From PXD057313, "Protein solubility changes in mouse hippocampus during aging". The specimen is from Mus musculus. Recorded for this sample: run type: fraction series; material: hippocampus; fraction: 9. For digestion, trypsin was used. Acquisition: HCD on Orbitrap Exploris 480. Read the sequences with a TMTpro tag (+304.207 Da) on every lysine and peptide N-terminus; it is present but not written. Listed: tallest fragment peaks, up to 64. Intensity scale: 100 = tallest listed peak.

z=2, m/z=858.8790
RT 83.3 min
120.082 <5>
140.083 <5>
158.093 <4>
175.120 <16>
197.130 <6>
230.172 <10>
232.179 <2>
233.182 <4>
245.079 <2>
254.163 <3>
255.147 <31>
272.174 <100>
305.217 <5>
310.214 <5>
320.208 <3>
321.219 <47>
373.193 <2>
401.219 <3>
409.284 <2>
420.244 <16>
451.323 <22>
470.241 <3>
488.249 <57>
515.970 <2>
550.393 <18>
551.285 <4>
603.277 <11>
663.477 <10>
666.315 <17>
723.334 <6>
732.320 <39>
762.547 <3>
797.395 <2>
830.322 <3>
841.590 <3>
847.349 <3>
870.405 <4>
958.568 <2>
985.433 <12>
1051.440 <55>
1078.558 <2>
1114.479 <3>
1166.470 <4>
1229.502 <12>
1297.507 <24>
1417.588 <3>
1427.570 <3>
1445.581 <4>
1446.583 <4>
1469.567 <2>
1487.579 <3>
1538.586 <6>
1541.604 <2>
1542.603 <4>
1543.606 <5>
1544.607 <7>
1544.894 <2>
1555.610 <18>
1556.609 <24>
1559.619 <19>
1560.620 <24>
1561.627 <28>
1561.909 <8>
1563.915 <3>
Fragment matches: 175.120 = y1 +R; 272.174 = y2 +P; 401.219 = y3 +E; 488.249 = y4 +S; 603.277 = y5 +D; 732.320 = y6 +E; 847.349 = y7 +D; 1051.440 = y9 +GF; 1166.470 = y10 +D; 1297.507 = y11 +M; 420.244 = b1 +D; 551.285 = b2 +M; 666.315 = b3 +D; 723.334 = b4 +G; 870.405 = b5 +F; 985.433 = b6 +D; 1114.479 = b7 +E; 1229.502 = b8 +D; 1445.581 = b10 +SE; 158.093 = y1-NH3; 254.163 = y2-H2O; 255.147 = y2-NH3; 470.241 = y4-H2O; 830.322 = y7-NH3; 1427.570 = b10-H2O; 1417.588 = a10; 245.079 = internal-DE; 120.082 = immonium F; 305.217 = tag ion; 1446.583 = b10 isotope
Peptide candidates:
- DMDGFDEDSEPR (99%)
Monoisotopic mass: 1715.7269 Da | Intensity explained: 60% | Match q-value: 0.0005 | Protein: 45 kDa calcium-binding protein (Sdf4, Q61112) | Taxon: Mus musculus | Stretches of unproven order: none